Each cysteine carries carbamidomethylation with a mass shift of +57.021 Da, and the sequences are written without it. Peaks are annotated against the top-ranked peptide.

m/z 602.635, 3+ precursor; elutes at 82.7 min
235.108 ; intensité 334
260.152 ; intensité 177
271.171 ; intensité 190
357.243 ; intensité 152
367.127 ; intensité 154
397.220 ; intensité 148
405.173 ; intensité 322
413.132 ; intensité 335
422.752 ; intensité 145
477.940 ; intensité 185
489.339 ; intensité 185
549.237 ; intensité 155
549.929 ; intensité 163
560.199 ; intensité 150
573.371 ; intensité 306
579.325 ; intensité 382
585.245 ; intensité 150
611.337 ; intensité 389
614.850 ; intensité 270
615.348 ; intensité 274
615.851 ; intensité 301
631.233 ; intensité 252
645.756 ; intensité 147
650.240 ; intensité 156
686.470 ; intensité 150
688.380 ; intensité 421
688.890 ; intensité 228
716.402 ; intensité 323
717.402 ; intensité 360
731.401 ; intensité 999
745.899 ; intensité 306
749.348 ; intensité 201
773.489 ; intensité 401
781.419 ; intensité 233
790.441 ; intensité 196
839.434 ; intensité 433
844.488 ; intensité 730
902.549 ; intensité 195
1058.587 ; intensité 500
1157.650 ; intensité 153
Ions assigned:
731.401 y6
844.488 y7
422.752 y7^2+
1058.587 y9
1157.650 y10
579.325 y10^2+
614.850 y11^2+
688.380 y12^2+
745.899 y13^2+
781.419 y14^2+
413.132 b4-H2O
560.199 b5-H2O
631.233 b6-H2O
615.348 y11^2+ isotope
615.851 y11^2+ 2nd isotope
Candidate sequences:
  EDADFAVDVLEDAIRK	firm
Calculated mass: 1804.8843 Da
Matched intensity: 48%
Order not fixed by the main ion series: E1-D2, D8-V9, E11-K16

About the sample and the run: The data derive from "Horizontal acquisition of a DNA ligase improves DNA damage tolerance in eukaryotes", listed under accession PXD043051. Species: Adineta vaga. Sample conditions: material: whole animal soluble protein extract. Proteolysis was carried out with trypsin. For these measurements the instrument was timsTOF Pro.